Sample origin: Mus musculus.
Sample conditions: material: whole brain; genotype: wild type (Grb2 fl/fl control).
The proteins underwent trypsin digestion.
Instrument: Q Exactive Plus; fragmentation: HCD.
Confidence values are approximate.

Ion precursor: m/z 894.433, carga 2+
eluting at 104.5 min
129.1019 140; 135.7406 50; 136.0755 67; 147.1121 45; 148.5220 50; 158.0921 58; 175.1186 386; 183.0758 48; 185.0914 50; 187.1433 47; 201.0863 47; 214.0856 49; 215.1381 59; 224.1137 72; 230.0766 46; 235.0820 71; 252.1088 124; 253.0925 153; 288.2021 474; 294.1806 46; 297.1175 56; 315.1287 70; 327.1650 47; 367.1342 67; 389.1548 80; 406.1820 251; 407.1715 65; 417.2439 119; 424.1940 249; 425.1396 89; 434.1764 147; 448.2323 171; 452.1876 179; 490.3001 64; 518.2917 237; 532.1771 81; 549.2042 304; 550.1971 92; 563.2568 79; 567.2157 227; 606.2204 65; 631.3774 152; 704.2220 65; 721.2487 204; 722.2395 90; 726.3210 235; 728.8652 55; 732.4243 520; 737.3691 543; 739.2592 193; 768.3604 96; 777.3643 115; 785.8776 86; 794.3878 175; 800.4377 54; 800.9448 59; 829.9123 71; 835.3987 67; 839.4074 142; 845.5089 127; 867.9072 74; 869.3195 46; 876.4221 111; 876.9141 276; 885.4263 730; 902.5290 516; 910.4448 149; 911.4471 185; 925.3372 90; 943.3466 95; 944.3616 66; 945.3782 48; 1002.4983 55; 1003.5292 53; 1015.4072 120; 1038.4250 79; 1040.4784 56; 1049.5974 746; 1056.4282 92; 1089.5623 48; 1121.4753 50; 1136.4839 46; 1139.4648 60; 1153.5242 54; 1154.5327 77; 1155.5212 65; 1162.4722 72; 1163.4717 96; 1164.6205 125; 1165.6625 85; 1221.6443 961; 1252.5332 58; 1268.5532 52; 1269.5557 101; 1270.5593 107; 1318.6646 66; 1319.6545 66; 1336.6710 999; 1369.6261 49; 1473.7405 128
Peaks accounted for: {"1336.6710": "y12", "1221.6443": "y11", "1049.5974": "y9", "885.4263": "prec-H2O++", "737.3691": "y13++", "732.4243": "y6", "902.5290": "y8", "288.2021": "y2", "175.1186": "y1", "549.2042": "b5-H2O", "424.1940": "a4", "518.2917": "y4", "567.2157": "b5", "721.2487": "b7-H2O", "739.2592": "b7", "452.1876": "b4", "794.3878": "y14++", "253.0925": "int(HD)", "631.3774": "y5", "434.1764": "b4-H2O", "1473.7405": "y13", "845.5089": "y7", "1164.6205": "y10", "252.1088": "int(NH)", "417.2439": "y3", "1270.5593": "b12", "943.3466": "b9", "1056.4282": "b10", "925.3372": "b9-H2O", "722.2395": "b7-NH3", "425.1396": "int(HDGD)", "785.8776": "y14-NH3++", "1038.4250": "b10-H2O", "224.1137": "int(NH-CO)", "829.9123": "y15++", "315.1287": "b3", "367.1342": "int(NHD)", "1319.6545": "y12-NH3", "1318.6646": "y12-H2O", "606.2204": "b6-H2O", "1139.4648": "b11-H2O", "215.1381": "int(IT)", "158.0921": "y1-NH3", "297.1175": "b3-H2O", "183.0758": "b2-H2O", "187.1433": "int(IT-CO)", "201.0863": "b2"}
Matches:
- EANHDGDFGITLTELR | very high
Elemental formula: C76H118N22O28 | Calculated mass: 1786.8486 Da | Backbone bonds with an ion: 15 of 15 | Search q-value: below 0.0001 | From protein: Plasma membrane calcium-transporting ATPase 1 (Atp2b1, G5E829) | Location: 20-35 | Measured neutral mass: 1786.851 Da | Order not fixed by the main ion series: none